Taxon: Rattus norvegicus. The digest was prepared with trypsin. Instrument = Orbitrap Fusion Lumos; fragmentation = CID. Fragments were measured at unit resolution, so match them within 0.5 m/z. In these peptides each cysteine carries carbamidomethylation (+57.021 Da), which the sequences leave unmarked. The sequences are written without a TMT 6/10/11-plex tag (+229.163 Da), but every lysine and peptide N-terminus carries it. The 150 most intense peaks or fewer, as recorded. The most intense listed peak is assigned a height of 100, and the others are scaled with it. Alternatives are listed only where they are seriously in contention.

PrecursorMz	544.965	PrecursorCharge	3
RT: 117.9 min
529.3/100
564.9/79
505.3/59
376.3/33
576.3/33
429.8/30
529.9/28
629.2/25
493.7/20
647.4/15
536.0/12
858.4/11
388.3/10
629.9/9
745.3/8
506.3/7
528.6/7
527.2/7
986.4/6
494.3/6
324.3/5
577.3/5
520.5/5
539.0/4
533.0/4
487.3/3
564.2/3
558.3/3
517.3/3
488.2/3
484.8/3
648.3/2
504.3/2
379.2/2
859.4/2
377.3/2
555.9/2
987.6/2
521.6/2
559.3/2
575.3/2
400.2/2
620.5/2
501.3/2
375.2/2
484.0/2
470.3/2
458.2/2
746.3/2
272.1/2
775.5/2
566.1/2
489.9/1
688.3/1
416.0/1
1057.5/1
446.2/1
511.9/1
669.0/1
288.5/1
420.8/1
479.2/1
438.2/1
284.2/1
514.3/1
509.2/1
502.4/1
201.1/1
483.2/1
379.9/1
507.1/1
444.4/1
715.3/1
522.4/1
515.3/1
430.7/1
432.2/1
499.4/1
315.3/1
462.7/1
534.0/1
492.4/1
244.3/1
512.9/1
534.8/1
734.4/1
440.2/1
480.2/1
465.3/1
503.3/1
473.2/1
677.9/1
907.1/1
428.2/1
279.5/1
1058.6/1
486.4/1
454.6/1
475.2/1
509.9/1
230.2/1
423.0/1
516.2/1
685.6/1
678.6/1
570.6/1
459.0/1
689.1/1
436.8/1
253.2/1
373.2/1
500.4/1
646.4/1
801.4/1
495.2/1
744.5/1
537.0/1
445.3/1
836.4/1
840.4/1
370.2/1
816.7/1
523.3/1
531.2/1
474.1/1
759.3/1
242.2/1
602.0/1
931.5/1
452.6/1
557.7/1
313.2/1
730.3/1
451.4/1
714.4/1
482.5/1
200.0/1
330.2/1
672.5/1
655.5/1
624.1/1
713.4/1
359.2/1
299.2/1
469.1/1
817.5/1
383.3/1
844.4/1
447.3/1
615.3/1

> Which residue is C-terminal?
K, that is, lysine.

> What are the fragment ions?
  324.3 y4++
  376.3 y1
  377.3 y1 isotope
  379.2 y5-H2O++
  388.3 y5++
  429.8 b6++
  484.8 b7-H2O++
  487.3 y2-H2O
  493.7 b7++
  505.3 y2
  506.3 y2 isotope
  529.3 b8++
  539.0 precursor-H2O+++
  555.9 b9-H2O++
  558.3 y3-H2O
  564.9 b9++
  576.3 y3
  577.3 y3 isotope
  629.2 b10++
  647.4 y4
  648.3 y4 isotope
  745.3 b5
  746.3 b5 isotope
  858.4 b6
  859.4 b6 isotope
  986.4 b7
  987.6 b7 isotope

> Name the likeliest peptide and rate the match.
DVDEGLQAAEK
Match confidence: confident

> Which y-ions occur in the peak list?
y1, y2, y3, y4 and y5.

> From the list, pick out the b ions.
b5, b6, b7, b8, b9 and b10.

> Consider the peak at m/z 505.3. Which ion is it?
For m/z 505.3, the assignment is y2: the last 2 residues (EK), charge 1+.

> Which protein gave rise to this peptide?
acetyl-CoA carboxylase (Acacb, A0A0G2K1F2), residues 433 to 443; number of other genes with the same peptide: 1.